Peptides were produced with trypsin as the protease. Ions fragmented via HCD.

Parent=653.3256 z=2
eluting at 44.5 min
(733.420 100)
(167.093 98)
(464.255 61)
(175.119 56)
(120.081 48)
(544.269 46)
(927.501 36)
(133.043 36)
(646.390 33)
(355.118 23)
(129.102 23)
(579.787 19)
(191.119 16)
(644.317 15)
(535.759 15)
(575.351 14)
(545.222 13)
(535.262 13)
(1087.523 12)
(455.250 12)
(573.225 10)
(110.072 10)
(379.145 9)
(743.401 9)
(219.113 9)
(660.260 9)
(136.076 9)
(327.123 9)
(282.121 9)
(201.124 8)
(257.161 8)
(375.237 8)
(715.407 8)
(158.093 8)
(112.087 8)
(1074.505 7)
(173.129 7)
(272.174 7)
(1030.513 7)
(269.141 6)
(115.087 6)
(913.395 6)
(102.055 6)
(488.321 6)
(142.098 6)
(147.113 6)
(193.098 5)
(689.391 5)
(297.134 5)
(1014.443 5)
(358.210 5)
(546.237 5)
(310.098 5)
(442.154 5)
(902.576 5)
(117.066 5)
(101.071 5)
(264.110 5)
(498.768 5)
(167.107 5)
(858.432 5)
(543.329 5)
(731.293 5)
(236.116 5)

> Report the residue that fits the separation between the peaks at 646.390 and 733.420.
The gap comes to 87.030. The residue that fits is serine (S), residue mass 87.032.

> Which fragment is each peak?
imm(H) (110.07) | imm(R-NH3) (112.09) | imm(F) (120.08) | imm(C(cam)) (133.04) | y1-NH3 (158.09) | int SL-CO (173.13) | y1 (175.12) | a2 (191.12) | int SL (201.12) | b2 (219.11) | y2-NH3 (257.16) | int H[Carbamidomethyl]S-H2O (264.11) | int H[Carbamidomethyl]S (282.12) | int C[Carbamidomethyl]H[Carbamidomethyl]-CO (327.12) | int C[Carbamidomethyl]H[Carbamidomethyl] (355.12) | y3-NH3 (358.21) | y3 (375.24) | b3 (379.15) | int C[Carbamidomethyl]H[Carbamidomethyl]S (442.15) | y8-H2O(2+) (455.25) | y8(2+) (464.26) | y4 (488.32) | y9-H2O(2+) (535.26) | y9-NH3(2+) (535.76) | y9(2+) (544.27) | b4 (573.23) | y5 (575.35) | y10(2+) (579.79) | p-H2O(2+) (644.32) | y6 (646.39) | b5 (660.26) | y7-H2O (715.41) | b6 (731.29) | y7 (733.42) | b8-H2O (913.40) | y8 (927.50) | b9-H2O (1014.44) | y9 (1087.52)

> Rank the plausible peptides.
{"FAC[Carbamidomethyl]H[Carbamidomethyl]SASLTVR": "90%"}

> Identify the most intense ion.
The peak at m/z 733.420 is the ion y7, which here means the last 7 residues (SASLTVR), charge 1+.

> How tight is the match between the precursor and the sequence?
Since the calculated m/z is 653.3221, the error works out to +5.4 ppm.

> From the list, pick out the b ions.
b2, b3, b4, b5 and b6.

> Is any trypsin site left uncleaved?
There are none.